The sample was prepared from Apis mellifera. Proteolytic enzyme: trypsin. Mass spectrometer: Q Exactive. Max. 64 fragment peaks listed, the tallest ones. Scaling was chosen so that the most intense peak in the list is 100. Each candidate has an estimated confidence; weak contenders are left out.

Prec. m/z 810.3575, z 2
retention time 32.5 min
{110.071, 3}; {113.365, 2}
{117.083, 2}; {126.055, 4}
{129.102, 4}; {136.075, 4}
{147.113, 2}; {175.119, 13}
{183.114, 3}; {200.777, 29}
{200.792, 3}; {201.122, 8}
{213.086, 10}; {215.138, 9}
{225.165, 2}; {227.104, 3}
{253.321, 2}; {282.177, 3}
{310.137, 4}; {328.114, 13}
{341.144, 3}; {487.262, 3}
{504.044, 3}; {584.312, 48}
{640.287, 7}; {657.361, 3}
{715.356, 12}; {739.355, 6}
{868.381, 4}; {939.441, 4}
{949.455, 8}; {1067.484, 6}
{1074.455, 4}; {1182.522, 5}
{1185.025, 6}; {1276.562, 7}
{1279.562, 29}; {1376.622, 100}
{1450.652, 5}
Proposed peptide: EVDPDDSFMPPSQR (fairly high, 90%)
Modified residues: none
Chemical formula: C68H102N18O26S
Calculated mass: 1618.6933 Da
Precursor error: +4.4 ppm
Explained intensity: 29%
Source protein: Tropomodulin isoform X1 (409024, A0A7M7GN82)
Organism: Apis mellifera
Neutral mass: 1618.700 Da
Annotated peaks:
584.312 → y5
328.114 → internal-DPD
175.119 → y1
715.356 → y6
201.122 → a2
949.455 → y8
1276.562 → y11
487.262 → y4